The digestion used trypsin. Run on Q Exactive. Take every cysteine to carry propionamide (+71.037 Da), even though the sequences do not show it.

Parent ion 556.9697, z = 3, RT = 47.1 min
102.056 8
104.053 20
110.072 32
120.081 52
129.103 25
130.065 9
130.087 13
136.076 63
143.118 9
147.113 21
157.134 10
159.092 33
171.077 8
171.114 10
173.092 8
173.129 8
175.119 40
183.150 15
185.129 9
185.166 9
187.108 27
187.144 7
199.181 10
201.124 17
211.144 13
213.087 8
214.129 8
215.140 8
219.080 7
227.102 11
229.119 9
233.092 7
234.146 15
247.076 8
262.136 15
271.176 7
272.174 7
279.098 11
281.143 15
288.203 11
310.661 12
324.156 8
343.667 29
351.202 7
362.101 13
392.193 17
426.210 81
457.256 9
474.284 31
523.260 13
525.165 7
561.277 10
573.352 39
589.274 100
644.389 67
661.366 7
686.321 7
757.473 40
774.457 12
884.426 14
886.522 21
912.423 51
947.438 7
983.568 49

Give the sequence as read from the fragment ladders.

Precursor: m/z 556.9697; charge: 3+; neutral mass: 1667.887 Da.

y series, C-terminal residue first, counted from water plus a proton (19.018):
y1 175.119: +156.101 = R
y2 288.203: +113.084 = L/I
y3 474.284: +186.081 = W
y4 573.352: +99.068 = V
y5 644.389: +71.037 = A
y6 757.473: +113.084 = L/I
y7 886.522: +129.049 = E
y8 983.568: +97.046 = P
Subtract the last y ion from the whole peptide (MH+): 685.33 = a gap, left open

b ions in order from the N-terminus, measured from a proton (1.007):
b2 214.129: +213.122 = tentatively G + R, or N + V, order unknown
b4 426.210: +212.081 = tentatively D + P, order unknown
b5 589.274: +163.064 = Y
b6 686.321: +97.047 = P
b8 912.423: +226.102 = tentatively E + P, order unknown

Together the steps give [213.122][212.081]YPPELAVWLR, with each open stretch written as its mass. L = Leu or Ile.

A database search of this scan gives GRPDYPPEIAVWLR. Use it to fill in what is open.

The gap of 213.122 is GR, calculated 213.123.
The gap of 212.081 is PD, calculated 212.080.
Its calculated mass is 1667.878 Da, and the precursor gives 1667.887.

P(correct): 0.99
Labelled peaks: 102.056 E immonium | 136.076 Y immonium | 143.118 int AV-CO | 157.134 int IA-CO | 159.092 W immonium | 171.114 int AV | 175.119 y1 | 185.129 int IA | 213.087 int PD | 214.129 b2 | 227.102 int PE | 271.176 y2-NH3 | 279.098 int DY | 288.203 y2 | 324.156 int PPE | 343.667 b6 2+ | 392.193 b7 2+ | 426.210 b4 | 457.256 y3-NH3 | 474.284 y3 | 561.277 a5 | 573.352 y4 | 589.274 b5 | 644.389 y5 | 686.321 b6 | 757.473 y6 | 884.426 a8 | 886.522 y7 | 912.423 b8 | 983.568 y8